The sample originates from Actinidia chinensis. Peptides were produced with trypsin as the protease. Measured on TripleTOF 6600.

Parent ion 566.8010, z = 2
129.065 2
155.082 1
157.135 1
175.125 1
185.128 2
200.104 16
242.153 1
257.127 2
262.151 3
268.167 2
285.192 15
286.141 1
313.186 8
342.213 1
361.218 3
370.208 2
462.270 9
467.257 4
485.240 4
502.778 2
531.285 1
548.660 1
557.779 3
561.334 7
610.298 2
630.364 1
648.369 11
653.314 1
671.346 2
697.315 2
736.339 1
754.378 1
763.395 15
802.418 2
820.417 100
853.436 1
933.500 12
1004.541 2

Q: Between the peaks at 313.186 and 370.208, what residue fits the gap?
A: The gap is 57.022, which matches glycine (G), residue mass 57.021.

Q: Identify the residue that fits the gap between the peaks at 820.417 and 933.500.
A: Peak-to-peak difference 113.083; matches leucine or isoleucine (L/I), residue mass 113.084.

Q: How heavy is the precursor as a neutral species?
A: By the relation M = (m/z − 1.00728) × 2, M is 1131.587 Da.

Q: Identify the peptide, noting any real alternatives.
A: AGALGDSVTVSR (high, 99%)

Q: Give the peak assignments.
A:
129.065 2 b2
155.082 1 ?
157.135 1 internal AL-CO
175.125 1 ?
185.128 2 internal AL
200.104 16 b3
242.153 1 internal GAL
257.127 2 ?
262.151 3 y2
268.167 2 ?
285.192 15 a4
286.141 1 internal LGD
313.186 8 b4
342.213 1 a5
361.218 3 y3
370.208 2 b5
462.270 9 y4
467.257 4 y9++
485.240 4 b6
502.778 2 y10++
531.285 1 y11++
548.660 1 ?
557.779 3 ?
561.334 7 y5
610.298 2 ?
630.364 1 y6-H2O
648.369 11 y6
653.314 1 b8-H2O
671.346 2 b8
697.315 2 ?
736.339 1 ?
754.378 1 b9-H2O
763.395 15 y7
802.418 2 y8-H2O
820.417 100 y8
853.436 1 b10-H2O
933.500 12 y9
1004.541 2 y10

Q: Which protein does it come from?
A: Large ribosomal subunit protein eL22 (CEY00_Acc27201, A0A2R6PK00), residues 52 to 63.

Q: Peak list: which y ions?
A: y2, y3, y4, y5, y6, y7, y8, y9, y10 and y11.